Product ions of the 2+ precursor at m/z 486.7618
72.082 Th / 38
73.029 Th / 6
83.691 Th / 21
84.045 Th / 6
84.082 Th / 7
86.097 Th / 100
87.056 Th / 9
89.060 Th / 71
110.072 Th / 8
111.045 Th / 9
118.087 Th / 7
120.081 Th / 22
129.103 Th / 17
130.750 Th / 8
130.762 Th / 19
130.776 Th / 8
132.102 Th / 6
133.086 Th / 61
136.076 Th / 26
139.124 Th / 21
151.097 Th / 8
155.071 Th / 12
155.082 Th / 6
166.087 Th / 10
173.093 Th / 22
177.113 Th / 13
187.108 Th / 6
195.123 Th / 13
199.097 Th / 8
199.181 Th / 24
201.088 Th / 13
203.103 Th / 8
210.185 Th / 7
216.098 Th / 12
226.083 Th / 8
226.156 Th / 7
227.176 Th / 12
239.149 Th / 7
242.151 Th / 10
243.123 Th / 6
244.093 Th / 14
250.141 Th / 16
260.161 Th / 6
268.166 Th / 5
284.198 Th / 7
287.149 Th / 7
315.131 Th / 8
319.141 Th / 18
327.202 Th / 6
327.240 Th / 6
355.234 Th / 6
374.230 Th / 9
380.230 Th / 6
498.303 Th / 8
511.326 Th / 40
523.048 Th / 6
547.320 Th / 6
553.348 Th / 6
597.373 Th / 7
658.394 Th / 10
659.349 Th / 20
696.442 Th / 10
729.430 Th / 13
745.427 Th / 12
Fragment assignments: 132.102 -> y1, 511.326 -> y5, 658.394 -> y6, 729.430 -> y7, 244.093 -> b2, 315.131 -> b3, 226.083 -> b2-H2O, 87.056 -> a1, 216.098 -> a2, 380.230 -> internal PGPK, 84.045 -> imm E-H2O, 84.082 -> imm K-NH3, 86.097 -> imm L/I, 120.081 -> imm F
Potential peptides:
* NEAFPGPKL (0.98)
Mods: none | Chemical formula: C45H69N11O13 | Precursor error: +1.5 ppm | Share of listed intensity explained: 28% | Bonds covered: 4 of 8 | Protein's organism: Homo sapiens | Precursor neutral mass: 971.509 Da

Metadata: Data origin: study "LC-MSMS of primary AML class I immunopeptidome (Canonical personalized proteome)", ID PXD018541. Source species: Homo sapiens. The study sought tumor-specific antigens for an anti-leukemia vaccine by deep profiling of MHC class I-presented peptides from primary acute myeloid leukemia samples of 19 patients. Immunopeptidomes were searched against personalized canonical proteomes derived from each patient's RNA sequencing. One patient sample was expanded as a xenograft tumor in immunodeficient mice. Undigested sample; no protease applied. Tandem mass spectra were obtained on Q Exactive HF.